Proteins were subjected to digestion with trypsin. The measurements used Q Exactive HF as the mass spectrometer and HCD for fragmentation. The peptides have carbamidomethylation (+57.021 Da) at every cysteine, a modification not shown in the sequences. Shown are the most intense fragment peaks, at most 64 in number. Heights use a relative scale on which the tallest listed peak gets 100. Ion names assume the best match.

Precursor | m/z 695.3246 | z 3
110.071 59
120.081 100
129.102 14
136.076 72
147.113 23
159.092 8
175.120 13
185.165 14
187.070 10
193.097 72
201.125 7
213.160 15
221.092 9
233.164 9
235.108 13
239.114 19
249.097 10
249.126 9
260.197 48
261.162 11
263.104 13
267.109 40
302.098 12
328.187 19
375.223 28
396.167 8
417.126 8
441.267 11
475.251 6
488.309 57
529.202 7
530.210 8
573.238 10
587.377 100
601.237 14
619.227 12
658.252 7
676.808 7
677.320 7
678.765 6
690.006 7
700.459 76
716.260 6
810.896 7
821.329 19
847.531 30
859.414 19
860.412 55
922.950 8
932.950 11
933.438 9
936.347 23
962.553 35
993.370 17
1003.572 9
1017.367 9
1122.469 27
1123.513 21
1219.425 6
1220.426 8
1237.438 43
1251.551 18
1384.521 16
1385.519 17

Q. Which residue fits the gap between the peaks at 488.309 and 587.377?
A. The observed gap, 99.068, agrees with the residue mass of valine (V), 99.068.

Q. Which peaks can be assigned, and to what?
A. 147.113 y1; 260.197 y2; 375.223 y3; 488.309 y4; 587.377 y5; 700.459 y6; 847.531 y7; 962.553 y8; 810.896 y14 2+; 221.092 b2; 601.237 b5; 658.252 b6; 821.329 b7; 936.347 b8; 993.370 b9; 1237.438 b11; 619.227 b11 2+; 1384.521 b12; 129.102 y1-H2O; 1219.425 b11-H2O; 1220.426 b11-NH3; 193.097 a2; 573.238 a5; 185.165 internal LV-CO; 187.070 internal GE; 213.160 internal LV; 233.164 internal FL-CO; 235.108 internal DF-CO; 261.162 internal FL; 263.104 internal DF; 302.098 internal DGE; 328.187 internal VLD; 417.126 internal DGED; 110.071 immonium H; 120.081 immonium F; 136.076 immonium Y; 1385.519 b12 isotope

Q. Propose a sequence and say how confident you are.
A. GYDQHGYDGEDFLVLDLK (0.99)

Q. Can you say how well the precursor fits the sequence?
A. The calculated m/z equals 695.3251; accordingly, the error equals -0.7 ppm.

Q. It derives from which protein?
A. Ig-like domain-containing protein (F2P81_023030, A0A6A4RWD3), residues 126 to 143; it is shared, with other genes numbering 1.

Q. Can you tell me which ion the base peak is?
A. m/z: 120.081 | Ion: immonium F | Description: the immonium ion of phenylalanine